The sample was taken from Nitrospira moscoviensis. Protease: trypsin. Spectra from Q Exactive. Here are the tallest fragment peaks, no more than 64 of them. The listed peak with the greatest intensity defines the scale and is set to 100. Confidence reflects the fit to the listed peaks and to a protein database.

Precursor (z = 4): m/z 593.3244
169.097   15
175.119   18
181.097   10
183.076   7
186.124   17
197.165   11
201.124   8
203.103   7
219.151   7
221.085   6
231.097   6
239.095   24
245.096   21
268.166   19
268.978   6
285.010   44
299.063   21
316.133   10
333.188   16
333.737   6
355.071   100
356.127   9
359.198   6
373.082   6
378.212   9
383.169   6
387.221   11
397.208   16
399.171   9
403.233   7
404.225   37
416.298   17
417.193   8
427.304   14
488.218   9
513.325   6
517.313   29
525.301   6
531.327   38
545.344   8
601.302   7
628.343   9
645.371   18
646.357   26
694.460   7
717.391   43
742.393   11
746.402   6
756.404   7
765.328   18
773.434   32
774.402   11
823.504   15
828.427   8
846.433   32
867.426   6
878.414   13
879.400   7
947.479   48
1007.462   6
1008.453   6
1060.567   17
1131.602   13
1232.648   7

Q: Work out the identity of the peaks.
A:
268.166	int(PAV)
316.133	int(PM[+15.9949]A)
359.198	y6++
397.208	int(PAVE)
416.298	y3+
427.304	b4+
488.218	int(PM[+15.9949]ATA)
525.301	b10-H2O++
531.327	y4+
601.302	int(PM[+15.9949]ATAL)
628.343	y5-H2O+
646.357	y5+
694.460	b7+
717.391	y6+
823.504	b8+
828.427	y7-H2O+
846.433	y7+
947.479	y8+
1060.567	y9+
1131.602	y10+
1232.648	y11+

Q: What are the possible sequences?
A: KIGKPAVEPM[+15.9949]ATALTEADDRLK
P(correct): 0.99
Other contenders: none
Probable co-eluting peptide: AQQHANDLEQQLASAR (3+, m/z 593.96): y1+ 175.119, y3+ 333.188, y4+ 404.225, y5+ 517.313, y6+ 645.371, b7+ 765.328, b8+ 878.414, b9+ 1007.462